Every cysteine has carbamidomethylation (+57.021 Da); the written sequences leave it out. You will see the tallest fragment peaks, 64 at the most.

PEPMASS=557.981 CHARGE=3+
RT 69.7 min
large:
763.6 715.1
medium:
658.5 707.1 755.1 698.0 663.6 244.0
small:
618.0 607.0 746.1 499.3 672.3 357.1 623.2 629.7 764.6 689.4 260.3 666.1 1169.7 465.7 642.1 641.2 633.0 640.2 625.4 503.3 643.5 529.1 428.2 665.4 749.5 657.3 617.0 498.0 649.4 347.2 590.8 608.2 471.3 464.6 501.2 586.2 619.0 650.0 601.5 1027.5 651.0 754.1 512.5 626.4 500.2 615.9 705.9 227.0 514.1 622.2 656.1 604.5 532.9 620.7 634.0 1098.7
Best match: DQIAAKTKEVQLSLQ
Posterior probability: 99%
Calculated monoisotopic mass: 1670.9203 Da | Matched intensity: 55% | Backbone bonds with an ion: 8 of 14 | Source protein: Nucleolar protein 56 (nop56, O94514) | Protein positions: 22-36 | Organism: Schizosaccharomyces pombe | Residues the ladder does not order: D1-Q2, K6-Q11
Peak labels: 763.6 (b14++) | 715.1 (y13++) | 658.5 (y12++) | 707.1 (b13++) | 698.0 (b13-H2O++) | 663.6 (b12++) | 244.0 (b2) | 607.0 (b11++) | 499.3 (b5) | 357.1 (b3) | 623.2 (y11++) | 260.3 (y2) | 428.2 (b4) | 347.2 (y3) | 500.2 (b5 13C)

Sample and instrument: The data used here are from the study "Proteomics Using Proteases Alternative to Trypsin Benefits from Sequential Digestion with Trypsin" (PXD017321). Sample from Schizosaccharomyces pombe OY26. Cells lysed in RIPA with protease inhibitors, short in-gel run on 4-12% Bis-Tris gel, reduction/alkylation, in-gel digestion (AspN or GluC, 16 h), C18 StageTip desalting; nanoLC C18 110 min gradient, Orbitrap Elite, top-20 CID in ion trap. Sample details: strain: oy26; material: whole cell lysate; extract: in-gel digest with AspN. The proteins were cleaved with Asp-N. The measurements used LTQ Orbitrap Elite as the mass spectrometer and CID for fragmentation. Expect fragment mass errors of up to 0.5 m/z.